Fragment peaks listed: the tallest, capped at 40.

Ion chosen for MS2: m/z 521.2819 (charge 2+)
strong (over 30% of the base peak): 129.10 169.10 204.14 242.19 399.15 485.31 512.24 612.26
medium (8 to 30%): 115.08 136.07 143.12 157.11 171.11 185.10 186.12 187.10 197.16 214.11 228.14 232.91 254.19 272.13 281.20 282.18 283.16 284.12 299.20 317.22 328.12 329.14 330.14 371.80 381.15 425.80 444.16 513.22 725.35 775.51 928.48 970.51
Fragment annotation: y2 (204.14); y3 (317.22); y5 (485.31); y10 (928.48); b2 (171.11); b3 (228.14); b8 (725.35); a2 (143.12); int GVD (272.13); int PAI (282.18); int DDP (328.12)
Call: IGGVDDPAIKG 0.99
Formula: C45H76N12O16
Monoisotopic mass: 1040.5502 Da
Cleavages seen: 6 of 10
Residues whose order the peaks leave open: V4-D6, P7-A8, K10-G11

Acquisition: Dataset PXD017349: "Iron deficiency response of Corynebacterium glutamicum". Species of origin: Corynebacterium glutamicum ATCC 13032. Cells disrupted by bead beating; soluble proteins digested in solution with trypsin; ultrafiltered through a 10 kDa filter; nanoLC-MS/MS shotgun (DDA) and SWATH-MS on a TripleTOF 6600. Conditions of this sample: strain: ATCC 13032; genotype: wild type; material: cells; medium: glucose minimal medium; time: late exponential phase; treatment: regular iron; dose: 36 µM iron. Proteins were subjected to digestion with trypsin. These spectra were measured on TripleTOF 6600.